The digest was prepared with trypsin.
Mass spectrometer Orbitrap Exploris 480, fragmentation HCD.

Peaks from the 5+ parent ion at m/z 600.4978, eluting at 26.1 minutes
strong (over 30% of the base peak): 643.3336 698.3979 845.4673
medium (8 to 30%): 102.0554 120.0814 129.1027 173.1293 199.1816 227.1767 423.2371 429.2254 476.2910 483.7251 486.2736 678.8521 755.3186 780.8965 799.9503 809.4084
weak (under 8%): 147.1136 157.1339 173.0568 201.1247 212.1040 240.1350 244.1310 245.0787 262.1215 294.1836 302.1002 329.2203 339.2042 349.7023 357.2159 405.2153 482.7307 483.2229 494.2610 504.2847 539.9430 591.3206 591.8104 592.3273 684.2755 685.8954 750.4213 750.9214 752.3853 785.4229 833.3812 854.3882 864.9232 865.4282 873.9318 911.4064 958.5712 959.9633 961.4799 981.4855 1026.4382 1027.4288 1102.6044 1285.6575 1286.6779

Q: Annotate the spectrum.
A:
- y1, 147.1136
- y2, 294.1836
- y4, 494.2610
- y7, 833.3812
- y8, 961.4799
- y11, 1285.6575
- y11++, 643.3336
- y11+++, 429.2254
- y12++, 678.8521
- y13++, 752.3853
- y14++, 780.8965
- y15+++, 539.9430
- y16++, 873.9318
- y18++, 959.9633
- b2, 227.1767
- b8, 809.4084
- b10, 981.4855
- y1-H2O, 129.1027
- y16-H2O++, 864.9232
- y16-NH3++, 865.4282
- a2, 199.1816
- internal-GGF, 262.1215
- internal-GDE, 302.1002
- internal-LKS, 329.2203
- E immonium, 102.0554
- F immonium, 120.0814

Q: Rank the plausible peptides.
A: ILAADGHMTAVGDEGGFAPNLKSHDEAFK - 99%
Looks chimeric with: VGSLFPQQVAR, charge 2, m/z 601.34; its peaks: b3 244.1310, b4 357.2159, b5 504.2847, y6 698.3979, y7 845.4673, y10 1102.6044